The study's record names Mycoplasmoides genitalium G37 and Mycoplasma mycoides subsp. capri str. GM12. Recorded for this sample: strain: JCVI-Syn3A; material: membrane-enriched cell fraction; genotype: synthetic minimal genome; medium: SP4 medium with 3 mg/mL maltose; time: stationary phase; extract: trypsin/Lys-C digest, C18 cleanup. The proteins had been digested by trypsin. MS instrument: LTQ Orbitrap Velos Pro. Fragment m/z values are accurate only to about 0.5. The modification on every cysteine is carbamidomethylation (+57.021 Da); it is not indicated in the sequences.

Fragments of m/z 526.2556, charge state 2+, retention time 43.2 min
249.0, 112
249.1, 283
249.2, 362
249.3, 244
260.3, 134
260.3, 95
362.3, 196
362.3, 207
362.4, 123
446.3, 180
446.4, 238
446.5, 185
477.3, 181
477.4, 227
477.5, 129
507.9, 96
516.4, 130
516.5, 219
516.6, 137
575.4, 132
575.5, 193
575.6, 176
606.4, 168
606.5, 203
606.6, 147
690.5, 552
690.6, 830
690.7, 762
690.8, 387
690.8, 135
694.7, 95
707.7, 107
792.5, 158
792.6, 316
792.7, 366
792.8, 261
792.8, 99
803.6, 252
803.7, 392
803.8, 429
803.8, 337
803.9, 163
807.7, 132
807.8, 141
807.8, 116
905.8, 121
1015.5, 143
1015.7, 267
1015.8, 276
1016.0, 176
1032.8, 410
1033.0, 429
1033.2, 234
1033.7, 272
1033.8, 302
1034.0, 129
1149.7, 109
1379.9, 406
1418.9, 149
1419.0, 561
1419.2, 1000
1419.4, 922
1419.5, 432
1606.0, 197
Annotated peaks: 260.3 -> y2+ +LK, 446.4 -> y4+ +GE, 575.5 -> y5+ +E, 690.6 -> y6+ +D, 803.8 -> y7+ +I, 249.2 -> b2+ +(pyro)-QH, 362.3 -> b3+ +I, 477.4 -> b4+ +D, 606.5 -> b5+ +E, 792.7 -> b7+ +GE, 905.8 -> b8+ +L
Top candidate: (pyro)-QHIDEGELK (good)
Mods: cyclisation to pyroglutamate on the N-terminus | Formula: C45H70N12O17 | Calculated monoisotopic mass: 1050.4982 Da | Explained intensity: 19% | Bonds covered: 6 of 8 | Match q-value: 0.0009 | Precursor neutral mass: 1050.497 Da